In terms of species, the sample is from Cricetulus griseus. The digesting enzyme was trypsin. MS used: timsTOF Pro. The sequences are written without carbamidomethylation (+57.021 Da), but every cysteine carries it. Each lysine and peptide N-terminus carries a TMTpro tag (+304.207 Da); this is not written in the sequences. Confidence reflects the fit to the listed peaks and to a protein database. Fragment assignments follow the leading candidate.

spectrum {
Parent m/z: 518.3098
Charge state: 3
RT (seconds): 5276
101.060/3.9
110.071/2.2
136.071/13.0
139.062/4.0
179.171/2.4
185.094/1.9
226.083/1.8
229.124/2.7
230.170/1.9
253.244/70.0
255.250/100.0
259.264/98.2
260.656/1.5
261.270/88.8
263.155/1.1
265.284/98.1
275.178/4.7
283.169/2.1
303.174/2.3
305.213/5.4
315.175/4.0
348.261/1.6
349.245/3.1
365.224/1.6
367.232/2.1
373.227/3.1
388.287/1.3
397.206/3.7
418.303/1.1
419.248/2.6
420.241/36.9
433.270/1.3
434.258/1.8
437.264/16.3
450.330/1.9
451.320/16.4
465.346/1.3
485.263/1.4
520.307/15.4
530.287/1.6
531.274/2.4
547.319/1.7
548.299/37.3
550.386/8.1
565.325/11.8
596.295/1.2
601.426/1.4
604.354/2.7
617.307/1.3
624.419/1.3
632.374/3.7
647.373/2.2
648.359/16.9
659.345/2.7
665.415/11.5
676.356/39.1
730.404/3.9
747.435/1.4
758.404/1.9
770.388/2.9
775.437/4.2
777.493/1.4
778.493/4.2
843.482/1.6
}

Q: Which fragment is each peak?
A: tag ion 305.213, b1 420.241, y1 451.320, a2 520.307, b2-18 530.287, b2-17 531.274, b2 548.299, y2 550.386, a3 648.359, y3 665.415, b3 676.356, b4-17 758.404, y4 778.493

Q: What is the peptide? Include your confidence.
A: {"DQQVLDVK": "99%"}

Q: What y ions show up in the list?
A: y1, y2, y3 and y4.

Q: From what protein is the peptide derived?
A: SUMO-activating enzyme subunit 2 (Uba2, A0A8C2QCQ7), residues 308 to 315.

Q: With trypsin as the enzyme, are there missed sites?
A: No, none.